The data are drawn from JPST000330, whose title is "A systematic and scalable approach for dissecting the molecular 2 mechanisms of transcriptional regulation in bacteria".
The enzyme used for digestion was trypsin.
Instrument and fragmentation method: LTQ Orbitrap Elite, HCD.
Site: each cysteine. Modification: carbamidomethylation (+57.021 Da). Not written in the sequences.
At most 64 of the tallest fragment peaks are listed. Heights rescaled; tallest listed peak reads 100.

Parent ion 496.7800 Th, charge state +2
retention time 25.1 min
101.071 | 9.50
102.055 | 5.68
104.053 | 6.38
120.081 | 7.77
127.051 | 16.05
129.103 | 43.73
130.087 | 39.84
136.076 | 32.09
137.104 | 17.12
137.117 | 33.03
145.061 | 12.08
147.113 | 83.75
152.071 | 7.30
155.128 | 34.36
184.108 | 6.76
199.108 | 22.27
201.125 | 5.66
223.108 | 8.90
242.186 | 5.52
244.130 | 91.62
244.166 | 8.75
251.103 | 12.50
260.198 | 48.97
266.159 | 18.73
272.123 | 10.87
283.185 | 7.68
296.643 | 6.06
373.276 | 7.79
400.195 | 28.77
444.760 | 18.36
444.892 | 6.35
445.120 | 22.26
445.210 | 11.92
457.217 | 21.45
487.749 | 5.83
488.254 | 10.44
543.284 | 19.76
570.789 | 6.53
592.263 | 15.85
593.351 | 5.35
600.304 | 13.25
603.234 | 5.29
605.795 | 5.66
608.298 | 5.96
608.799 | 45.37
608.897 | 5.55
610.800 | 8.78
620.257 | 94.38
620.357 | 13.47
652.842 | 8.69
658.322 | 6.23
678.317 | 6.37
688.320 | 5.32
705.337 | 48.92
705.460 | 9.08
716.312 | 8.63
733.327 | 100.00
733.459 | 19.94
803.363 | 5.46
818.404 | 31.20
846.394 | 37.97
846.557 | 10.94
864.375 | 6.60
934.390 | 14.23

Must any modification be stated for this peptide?
The answer is no.

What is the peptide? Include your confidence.
- RGADGYLLK 99%

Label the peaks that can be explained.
{"y1-H2O": 129.10, "y1-NH3": 130.09, "Y immonium": 136.08, "y1": 147.11, "y2-H2O": 242.19, "y2": 260.20, "b4": 400.20, "b5": 457.22}